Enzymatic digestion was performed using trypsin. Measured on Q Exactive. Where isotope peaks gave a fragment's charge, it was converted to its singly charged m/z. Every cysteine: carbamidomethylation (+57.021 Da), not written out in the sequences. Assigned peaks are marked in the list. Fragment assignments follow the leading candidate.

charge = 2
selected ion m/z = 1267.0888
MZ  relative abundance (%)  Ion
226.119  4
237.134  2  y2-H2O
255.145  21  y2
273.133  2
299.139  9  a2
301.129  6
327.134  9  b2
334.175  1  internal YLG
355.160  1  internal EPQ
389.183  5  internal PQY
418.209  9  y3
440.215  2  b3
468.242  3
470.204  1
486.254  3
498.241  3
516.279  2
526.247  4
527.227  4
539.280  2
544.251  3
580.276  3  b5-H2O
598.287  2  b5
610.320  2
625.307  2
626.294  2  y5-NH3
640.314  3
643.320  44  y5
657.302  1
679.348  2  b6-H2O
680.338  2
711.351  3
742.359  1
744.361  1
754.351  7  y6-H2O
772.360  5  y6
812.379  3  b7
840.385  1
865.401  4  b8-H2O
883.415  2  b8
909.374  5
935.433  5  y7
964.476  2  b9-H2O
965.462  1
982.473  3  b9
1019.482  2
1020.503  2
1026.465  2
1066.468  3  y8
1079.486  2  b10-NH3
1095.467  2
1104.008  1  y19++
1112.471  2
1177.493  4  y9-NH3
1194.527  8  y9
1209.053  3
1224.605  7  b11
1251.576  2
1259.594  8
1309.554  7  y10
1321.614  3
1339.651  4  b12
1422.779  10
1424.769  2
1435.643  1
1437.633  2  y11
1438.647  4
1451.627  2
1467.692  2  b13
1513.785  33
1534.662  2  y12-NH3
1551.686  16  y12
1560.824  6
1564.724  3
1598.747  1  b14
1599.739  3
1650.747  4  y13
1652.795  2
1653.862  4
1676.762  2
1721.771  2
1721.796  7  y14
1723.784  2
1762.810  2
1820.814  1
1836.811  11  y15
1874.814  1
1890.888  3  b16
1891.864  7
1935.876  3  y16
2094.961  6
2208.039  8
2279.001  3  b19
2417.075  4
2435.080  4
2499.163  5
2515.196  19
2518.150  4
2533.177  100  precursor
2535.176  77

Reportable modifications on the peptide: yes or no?
No, nothing to report.

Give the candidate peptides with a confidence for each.
YYLGTVDAVNKDQMYEPQYHV (very high, 99%)

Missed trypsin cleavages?
1 in total, after K11.

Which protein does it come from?
Tudor domain-containing protein (NEMVEDRAFT_v1g247841, A7SWQ8), residues 506 to 526 (not unique: other genes encoding it, 1).

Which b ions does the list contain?
b2, b3, b5, b7, b8, b9, b11, b12, b13, b14, b16 and b19.

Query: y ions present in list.
y2, y3, y5, y6, y7, y8, y9, y10, y11, y12, y13, y14, y15, y16 and y19.